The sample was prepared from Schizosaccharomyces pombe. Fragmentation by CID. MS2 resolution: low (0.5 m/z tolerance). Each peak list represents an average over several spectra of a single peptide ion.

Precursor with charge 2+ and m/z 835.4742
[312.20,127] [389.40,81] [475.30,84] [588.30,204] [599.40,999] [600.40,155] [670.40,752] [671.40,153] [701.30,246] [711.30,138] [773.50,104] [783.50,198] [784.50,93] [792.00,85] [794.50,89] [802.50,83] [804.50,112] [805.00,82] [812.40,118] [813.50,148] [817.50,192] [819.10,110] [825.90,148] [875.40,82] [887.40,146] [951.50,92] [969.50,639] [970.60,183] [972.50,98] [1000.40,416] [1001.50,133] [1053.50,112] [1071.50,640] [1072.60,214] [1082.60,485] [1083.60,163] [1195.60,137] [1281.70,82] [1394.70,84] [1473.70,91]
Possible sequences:
1) PVDYLIEGLAPLLEK (0.99)
PTMs: none; Protein: 6-phosphogluconate dehydrogenase, decarboxylating (SPBC660.16, P78812); Location: 83-97; Taxon: Schizosaccharomyces pombe; Residues the ladder does not order: P1-V2, E7-G8, P11-L12, E14-K15
Peak annotations: y5 at 599.40 | y6 at 670.40 | b10 at 1071.50 | y9 at 969.50 | y10 at 1082.60 | b9 at 1000.40 | b6 at 701.30 | b10 isotope at 1072.60 | b5 at 588.30 | y7 at 783.50 | y9 isotope at 970.60 | y10 isotope at 1083.60 | y5 isotope at 600.40 | y6 isotope at 671.40 | b8 at 887.40 | y11 at 1195.60 | b9 isotope at 1001.50 | b3 at 312.20 | b7-H2O at 812.40 | b10-H2O at 1053.50 | a9 at 972.50 | y7 isotope at 784.50 | y9-H2O at 951.50 | y13 at 1473.70 | b4 at 475.30 | b13 at 1394.70 | b12 at 1281.70